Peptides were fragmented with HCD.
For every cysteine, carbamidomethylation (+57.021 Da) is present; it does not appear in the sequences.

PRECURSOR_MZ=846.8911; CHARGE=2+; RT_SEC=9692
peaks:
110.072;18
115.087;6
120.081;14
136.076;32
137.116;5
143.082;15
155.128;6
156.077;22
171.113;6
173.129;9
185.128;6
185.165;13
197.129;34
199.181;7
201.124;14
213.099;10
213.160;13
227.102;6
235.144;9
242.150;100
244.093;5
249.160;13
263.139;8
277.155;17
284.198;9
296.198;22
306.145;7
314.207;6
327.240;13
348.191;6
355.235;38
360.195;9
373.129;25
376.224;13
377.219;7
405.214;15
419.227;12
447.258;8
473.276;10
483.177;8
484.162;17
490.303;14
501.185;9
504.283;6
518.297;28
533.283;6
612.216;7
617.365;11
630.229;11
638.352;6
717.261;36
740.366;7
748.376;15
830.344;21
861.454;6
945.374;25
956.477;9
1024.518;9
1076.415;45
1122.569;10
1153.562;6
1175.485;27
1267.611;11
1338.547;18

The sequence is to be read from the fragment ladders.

With a charge of 2+, the precursor at m/z 846.8911 amounts to 1691.768 Da as a neutral molecule.

y ions, from the C-terminus, starting at water plus a proton (19.018):
y1 156.077: +137.059 = H
y2 213.099: +57.022 = G
y3 373.129: +160.030 = C(+57.02)
y4 501.185: +128.056 = Q
y5 630.229: +129.044 = E
y6 717.261: +87.032 = S
y7 830.344: +113.083 = L/I
y8 945.374: +115.030 = D
y9 1076.415: +131.041 = M
y10 1175.485: +99.070 = V
y11 1338.547: +163.062 = Y
From the end of the y ladder to the whole peptide (MH+): 354.23 = a stretch that the mass alone does not identify

b ladder, starting at 1.007 for a proton, read from the N-terminus:
b2 143.082: +142.075 = possibly A + A
b3 242.150: +99.068 = V
b4 355.235: +113.085 = L/I
b5 518.297: +163.062 = Y
b6 617.365: +99.068 = V

Combined: {142.075}VLYVMDLSEQCGH. These steps give only the mass of each gap. L stands for leucine or isoleucine, which have the same mass.

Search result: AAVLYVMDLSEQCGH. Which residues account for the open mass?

AA weighs 142.074, for the gap of 142.075.
Peptide mass: 1691.765 Da (calculated).

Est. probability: 0.99
Identified fragments:
110.072,imm(H)
115.087,a(2)
136.076,imm(Y)
143.082,b(2)
156.077,y(1)
171.113,internal AV
173.129,internal LS-CO
185.165,internal VL-CO
201.124,internal LS
213.099,y(2)
213.160,internal VL
235.144,internal YV-CO
242.150,b(3)
249.160,internal LY-CO
263.139,internal YV
277.155,internal LY
284.198,internal AVL
327.240,a(4)
355.235,b(4)
373.129,y(3)
376.224,internal VLY
447.258,internal AVLY
483.177,y(4)-H2O
484.162,y(4)-NH3
490.303,a(5)
501.185,y(4)
518.297,b(5)
612.216,y(5)-H2O
617.365,b(6)
630.229,y(5)
717.261,y(6)
830.344,y(7)
945.374,y(8)
1076.415,y(9)
1175.485,y(10)
1338.547,y(11)